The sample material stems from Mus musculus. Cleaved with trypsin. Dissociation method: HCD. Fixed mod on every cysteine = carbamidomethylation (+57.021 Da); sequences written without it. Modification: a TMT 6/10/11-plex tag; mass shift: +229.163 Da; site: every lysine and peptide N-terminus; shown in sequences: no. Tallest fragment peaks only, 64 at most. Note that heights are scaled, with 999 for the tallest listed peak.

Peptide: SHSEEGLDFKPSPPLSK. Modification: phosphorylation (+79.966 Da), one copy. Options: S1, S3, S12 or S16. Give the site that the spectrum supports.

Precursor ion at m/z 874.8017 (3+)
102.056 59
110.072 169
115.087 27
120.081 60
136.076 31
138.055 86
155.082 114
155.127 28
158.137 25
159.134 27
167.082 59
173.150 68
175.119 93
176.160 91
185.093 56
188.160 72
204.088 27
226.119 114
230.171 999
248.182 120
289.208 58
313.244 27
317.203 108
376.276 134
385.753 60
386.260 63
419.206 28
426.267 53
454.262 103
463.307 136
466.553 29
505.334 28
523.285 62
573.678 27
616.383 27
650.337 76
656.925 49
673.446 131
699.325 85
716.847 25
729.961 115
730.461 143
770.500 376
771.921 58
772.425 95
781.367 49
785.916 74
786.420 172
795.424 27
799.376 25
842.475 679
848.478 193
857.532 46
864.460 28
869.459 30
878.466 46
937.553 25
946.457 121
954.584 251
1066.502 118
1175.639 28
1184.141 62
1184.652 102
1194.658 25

SHS[+79.9663]EEGLDFKPSPPLSK, modified at S3. A fit to b1 at 317.203 and b2 at 454.262 is obtained with S3 and not with S1. The signal assigned to y9²⁺ at 729.961, y6 at 857.532 and y7 at 954.584 is compatible with S3 and not with S12. The signal assigned to y2 at 463.307, y5 at 770.500 and y7 at 954.584 is compatible with S3 and not with S16.

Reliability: near certain
Marked peaks:
y1 376.276
y2 463.307
y4 673.446
y5 770.500
y5²⁺ 385.753
y6 857.532
y7 954.584
y9²⁺ 729.961
b1 317.203
b2 454.262
y7-NH3 937.553
b3-H3PO4 523.285
b5-H3PO4 781.367
b8-H3PO4 1066.502
b10-H3PO4²⁺ 785.916
a1 289.208
a2 426.267
Imm-E 102.056
Imm-H 110.072
Imm-F 120.081
cleaved tag 230.171
y9²⁺ iso1 730.461